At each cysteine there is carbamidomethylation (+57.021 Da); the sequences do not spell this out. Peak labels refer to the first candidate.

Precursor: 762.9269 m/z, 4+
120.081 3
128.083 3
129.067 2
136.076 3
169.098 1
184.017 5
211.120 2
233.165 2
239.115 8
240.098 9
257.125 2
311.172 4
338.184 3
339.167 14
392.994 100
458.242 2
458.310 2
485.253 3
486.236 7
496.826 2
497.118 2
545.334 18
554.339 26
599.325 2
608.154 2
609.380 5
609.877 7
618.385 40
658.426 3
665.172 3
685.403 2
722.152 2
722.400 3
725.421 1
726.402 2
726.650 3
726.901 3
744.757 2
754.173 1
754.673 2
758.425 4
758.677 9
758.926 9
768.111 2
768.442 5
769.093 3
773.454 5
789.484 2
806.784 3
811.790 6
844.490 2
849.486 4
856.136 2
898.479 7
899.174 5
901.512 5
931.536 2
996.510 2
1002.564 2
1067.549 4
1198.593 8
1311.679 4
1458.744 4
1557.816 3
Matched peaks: 685.403 y6+, 618.385 y11++, 768.111 y21+++, 811.790 y22+++, 849.486 y23+++, 931.536 y25+++, 257.125 b2+, 609.380 y11-H2O++, 609.877 y11-NH3++, 239.115 b2-H2O+, 240.098 b2-NH3+, 338.184 b3-H2O+, 339.167 b3-NH3+, 485.253 b4-H2O+, 486.236 b4-NH3+, 599.325 b5-NH3+, 898.479 b16-H2O++, 758.425 precursor-H2O++++, 758.677 precursor-NH3++++, 120.081 Imm-F, 758.926 precursor-NH3++++ 13C
Rank 1: QQVFIMAATNRPDIIDPAILRPGRLDK
Est. probability: 60%
Precursor neutral mass: 3047.678 Da

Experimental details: The sample originates from Homo sapiens. Digestion was done with trypsin. Fragmentation was carried out by HCD.